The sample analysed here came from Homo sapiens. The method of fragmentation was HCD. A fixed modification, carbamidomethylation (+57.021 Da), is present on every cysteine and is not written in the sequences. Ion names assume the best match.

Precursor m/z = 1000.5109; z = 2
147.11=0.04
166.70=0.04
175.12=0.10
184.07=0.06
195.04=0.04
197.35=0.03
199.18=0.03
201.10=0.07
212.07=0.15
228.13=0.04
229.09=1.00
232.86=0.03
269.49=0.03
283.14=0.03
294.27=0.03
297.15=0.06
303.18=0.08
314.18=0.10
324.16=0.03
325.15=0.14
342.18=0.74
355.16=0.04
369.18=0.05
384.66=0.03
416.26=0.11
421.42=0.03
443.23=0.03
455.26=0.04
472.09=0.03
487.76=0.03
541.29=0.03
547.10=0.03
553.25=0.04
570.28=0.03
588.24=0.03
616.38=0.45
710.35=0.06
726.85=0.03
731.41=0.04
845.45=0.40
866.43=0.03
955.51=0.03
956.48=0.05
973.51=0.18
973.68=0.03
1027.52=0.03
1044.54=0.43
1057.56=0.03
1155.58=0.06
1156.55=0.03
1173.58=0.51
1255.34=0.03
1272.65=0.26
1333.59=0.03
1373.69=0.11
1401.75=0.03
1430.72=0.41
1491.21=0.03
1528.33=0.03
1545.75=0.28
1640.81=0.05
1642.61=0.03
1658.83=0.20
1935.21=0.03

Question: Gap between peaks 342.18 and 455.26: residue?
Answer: The interval measures 113.08 and matches leucine or isoleucine (L/I), residue mass 113.08.

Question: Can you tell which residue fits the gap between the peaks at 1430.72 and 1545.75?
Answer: With a residue mass of 115.03, aspartate (D) matches the gap of 115.03.

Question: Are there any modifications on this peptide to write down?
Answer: Modifications to report: none.

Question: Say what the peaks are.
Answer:
* 175.12 = y1
* 303.18 = y2
* 416.26 = y3
* 616.38 = y5
* 731.41 = y6
* 845.45 = y8
* 973.51 = y9
* 1044.54 = y10
* 1173.58 = y11
* 1272.65 = y12
* 1373.69 = y13
* 1430.72 = y14
* 1545.75 = y15
* 1658.83 = y16
* 229.09 = b2
* 342.18 = b3
* 455.26 = b4
* 1155.58 = b11
* 1640.81 = y16-18
* 212.07 = b2-17
* 325.15 = b3-17
* 710.35 = b7-18
* 201.10 = a2
* 314.18 = a3
* 228.13 = internal NI

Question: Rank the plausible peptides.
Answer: NNILDGTVEAQGGDSILQR (very strong, 99%)